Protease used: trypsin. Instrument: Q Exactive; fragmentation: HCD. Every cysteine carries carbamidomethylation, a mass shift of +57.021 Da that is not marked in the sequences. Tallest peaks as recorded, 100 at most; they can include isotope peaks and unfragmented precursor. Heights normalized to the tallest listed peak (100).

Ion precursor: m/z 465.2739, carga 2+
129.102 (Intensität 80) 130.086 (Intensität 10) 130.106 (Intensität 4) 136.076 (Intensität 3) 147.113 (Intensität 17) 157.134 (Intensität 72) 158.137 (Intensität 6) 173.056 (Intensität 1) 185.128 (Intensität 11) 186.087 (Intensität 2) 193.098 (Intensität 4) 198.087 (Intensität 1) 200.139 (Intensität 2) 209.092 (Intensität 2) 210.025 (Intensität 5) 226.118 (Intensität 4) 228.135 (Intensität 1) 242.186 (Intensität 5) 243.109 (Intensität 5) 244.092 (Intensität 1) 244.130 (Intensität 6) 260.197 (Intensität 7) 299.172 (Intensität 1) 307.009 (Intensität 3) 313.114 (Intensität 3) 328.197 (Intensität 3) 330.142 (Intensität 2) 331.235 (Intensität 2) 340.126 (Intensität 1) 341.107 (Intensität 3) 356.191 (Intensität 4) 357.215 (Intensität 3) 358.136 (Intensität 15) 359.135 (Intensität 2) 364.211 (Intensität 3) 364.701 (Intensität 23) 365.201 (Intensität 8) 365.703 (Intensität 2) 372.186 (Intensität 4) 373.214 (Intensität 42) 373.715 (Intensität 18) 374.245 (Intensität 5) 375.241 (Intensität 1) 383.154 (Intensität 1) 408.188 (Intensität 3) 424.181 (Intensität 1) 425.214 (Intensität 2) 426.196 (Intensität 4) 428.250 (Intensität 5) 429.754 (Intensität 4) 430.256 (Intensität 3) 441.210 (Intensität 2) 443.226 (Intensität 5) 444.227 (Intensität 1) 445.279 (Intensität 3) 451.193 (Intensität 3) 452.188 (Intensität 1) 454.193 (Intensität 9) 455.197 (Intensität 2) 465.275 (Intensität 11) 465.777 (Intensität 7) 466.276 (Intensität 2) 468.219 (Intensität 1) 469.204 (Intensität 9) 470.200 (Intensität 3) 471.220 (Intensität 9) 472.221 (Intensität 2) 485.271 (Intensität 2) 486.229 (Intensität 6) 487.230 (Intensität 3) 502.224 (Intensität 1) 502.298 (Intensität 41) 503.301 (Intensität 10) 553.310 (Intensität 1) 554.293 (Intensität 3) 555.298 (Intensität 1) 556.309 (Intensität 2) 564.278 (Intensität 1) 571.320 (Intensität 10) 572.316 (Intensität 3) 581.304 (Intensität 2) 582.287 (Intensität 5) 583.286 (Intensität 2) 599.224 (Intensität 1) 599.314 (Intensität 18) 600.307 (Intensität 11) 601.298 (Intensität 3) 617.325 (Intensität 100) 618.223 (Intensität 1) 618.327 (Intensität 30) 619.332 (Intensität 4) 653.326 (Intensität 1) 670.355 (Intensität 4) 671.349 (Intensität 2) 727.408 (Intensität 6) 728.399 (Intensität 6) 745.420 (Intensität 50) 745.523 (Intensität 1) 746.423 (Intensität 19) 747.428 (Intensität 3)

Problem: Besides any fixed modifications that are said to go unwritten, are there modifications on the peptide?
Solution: No, there is none to report.

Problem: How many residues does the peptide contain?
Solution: A total of 9 residues.

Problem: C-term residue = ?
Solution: Lysine (K)

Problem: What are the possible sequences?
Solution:
- AIKDGANIK | near certain

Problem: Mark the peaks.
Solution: 129.102 -> y(1)-H2O; 130.086 -> y(1)-NH3; 130.106 -> y(1)-H2O M+1; 147.113 -> y(1); 157.134 -> a(2); 158.137 -> a(2) M+1; 173.056 -> internal-DG; 185.128 -> b(2); 186.087 -> internal-AN; 200.139 -> internal-NI-CO; 228.135 -> internal-NI; 242.186 -> y(2)-H2O; 243.109 -> internal-GAN; 244.092 -> internal-DGA; 244.130 -> internal-KD; 260.197 -> y(2); 299.172 -> internal-ANI; 356.191 -> internal-GANI; 357.215 -> y(3)-NH3; 358.136 -> internal-DGAN; 364.211 -> y(7)-H2O++; 364.701 -> y(7)-NH3++; 365.201 -> y(7)-NH3++ M+1; 365.703 -> y(7)-NH3++ M+2; 372.186 -> internal-KDGA; 373.214 -> y(7)++; 373.715 -> y(7)++ M+1; 428.250 -> b(4); 429.754 -> y(8)++; 430.256 -> y(8)++ M+1; 445.279 -> y(4); 465.275 -> p++; 465.777 -> p++ M+1; 466.276 -> p++ M+2; 485.271 -> b(5); 502.298 -> y(5); 503.301 -> y(5) M+1; 556.309 -> b(6); 599.314 -> y(6)-H2O; 617.325 -> y(6); 618.327 -> y(6) M+1; 619.332 -> y(6) M+2; 653.326 -> b(7)-NH3; 670.355 -> b(7); 727.408 -> y(7)-H2O; 728.399 -> y(7)-NH3; 745.420 -> y(7); 746.423 -> y(7) M+1; 747.428 -> y(7) M+2

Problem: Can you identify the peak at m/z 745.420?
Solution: The ion y(7) accounts for m/z 745.420: the last 7 residues (KDGANIK), charge 1+.

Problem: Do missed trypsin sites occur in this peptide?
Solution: Missed after K3; count 1.

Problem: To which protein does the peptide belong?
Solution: Lactase-like protein (LCTL, Q6UWM7), residues 442 to 450.

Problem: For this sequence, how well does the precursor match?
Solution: Since the calculated m/z is 465.2744, the error works out to -1.0 ppm.